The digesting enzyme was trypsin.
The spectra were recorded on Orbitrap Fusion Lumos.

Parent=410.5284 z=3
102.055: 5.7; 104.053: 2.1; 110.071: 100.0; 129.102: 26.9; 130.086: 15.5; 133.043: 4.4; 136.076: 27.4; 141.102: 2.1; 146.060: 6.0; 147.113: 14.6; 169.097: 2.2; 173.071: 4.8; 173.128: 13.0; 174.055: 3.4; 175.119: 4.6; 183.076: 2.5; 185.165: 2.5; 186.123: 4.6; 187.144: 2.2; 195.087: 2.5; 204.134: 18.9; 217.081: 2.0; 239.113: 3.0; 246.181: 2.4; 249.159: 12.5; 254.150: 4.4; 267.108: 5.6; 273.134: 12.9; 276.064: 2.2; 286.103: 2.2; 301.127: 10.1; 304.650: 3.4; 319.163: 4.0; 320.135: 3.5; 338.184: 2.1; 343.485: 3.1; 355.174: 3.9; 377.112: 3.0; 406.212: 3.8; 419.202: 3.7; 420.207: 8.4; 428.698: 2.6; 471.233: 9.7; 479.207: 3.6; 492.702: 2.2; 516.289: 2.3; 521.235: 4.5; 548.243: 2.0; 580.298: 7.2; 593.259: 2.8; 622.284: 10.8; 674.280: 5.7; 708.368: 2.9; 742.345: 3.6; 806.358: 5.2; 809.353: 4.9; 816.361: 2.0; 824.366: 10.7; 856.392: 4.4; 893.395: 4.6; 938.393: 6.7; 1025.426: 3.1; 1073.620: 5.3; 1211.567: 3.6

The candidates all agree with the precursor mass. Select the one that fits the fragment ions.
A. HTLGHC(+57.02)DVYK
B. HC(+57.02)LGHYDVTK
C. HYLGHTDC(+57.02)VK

It is C, HYLGHTDC(+57.02)VK. Count the b and y ions that match: 2 for A, 1 for B and 12 for C.

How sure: 99%
Peaks accounted for: 110.071 -> imm H, 129.102 -> y1-H2O, 130.086 -> y1-NH3, 133.043 -> imm C(cam), 136.076 -> imm Y, 147.113 -> y1, 195.087 -> internal-GH, 217.081 -> internal-TD, 239.113 -> internal-HT, 246.181 -> y2, 273.134 -> a2, 276.064 -> internal-DC(+57.02), 301.127 -> b2, 304.650 -> b5^2, 355.174 -> b6^2, 377.112 -> internal-TDC(+57.02), 406.212 -> y3, 471.233 -> b4, 492.702 -> b8^2, 521.235 -> y4, 622.284 -> y5, 806.358 -> b7-H2O, 816.361 -> y7, 824.366 -> b7